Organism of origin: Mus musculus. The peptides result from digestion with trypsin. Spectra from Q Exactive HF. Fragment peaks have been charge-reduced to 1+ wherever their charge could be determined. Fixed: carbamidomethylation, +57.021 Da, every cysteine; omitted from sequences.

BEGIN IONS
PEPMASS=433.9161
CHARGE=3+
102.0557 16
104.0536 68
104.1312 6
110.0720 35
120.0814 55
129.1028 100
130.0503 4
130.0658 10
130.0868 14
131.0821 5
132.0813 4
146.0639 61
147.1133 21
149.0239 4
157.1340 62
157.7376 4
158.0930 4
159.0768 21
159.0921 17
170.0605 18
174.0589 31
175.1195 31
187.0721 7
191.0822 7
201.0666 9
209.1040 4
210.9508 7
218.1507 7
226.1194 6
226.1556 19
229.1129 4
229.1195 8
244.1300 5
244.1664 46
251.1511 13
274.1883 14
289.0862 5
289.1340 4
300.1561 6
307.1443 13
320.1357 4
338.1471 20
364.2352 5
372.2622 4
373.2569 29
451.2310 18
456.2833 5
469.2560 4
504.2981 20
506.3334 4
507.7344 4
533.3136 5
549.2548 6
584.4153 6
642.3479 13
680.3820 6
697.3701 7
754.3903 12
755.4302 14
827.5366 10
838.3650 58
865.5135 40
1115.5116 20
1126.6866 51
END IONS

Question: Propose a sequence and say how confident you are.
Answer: (ac)-MDALDKVLKPK
Assignment confidence: 99%

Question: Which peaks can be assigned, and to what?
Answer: 147.1133: y1 | 244.1664: y2 | 372.2622: y3 | 584.4153: y5 | 827.5366: y7 | 506.3334: y9²⁺ | 1126.6866: y10 | 174.0589: b1 | 289.0862: b2 | 129.1028: y1-H2O | 130.0868: y1-NH3 | 226.1556: y2-H2O | 146.0639: a1 | 300.1561: int. DAL | 456.2833: int. LDKV | 104.0536: imm. M

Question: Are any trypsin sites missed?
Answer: missed=1; after K6.

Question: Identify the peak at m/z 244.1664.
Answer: Peak at m/z 244.1664, assigned y2: the last 2 residues (PK), charge 1+.

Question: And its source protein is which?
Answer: Ribosome production factor 2 homolog (Rpf2, Q9JJ80), residues 1 to 11.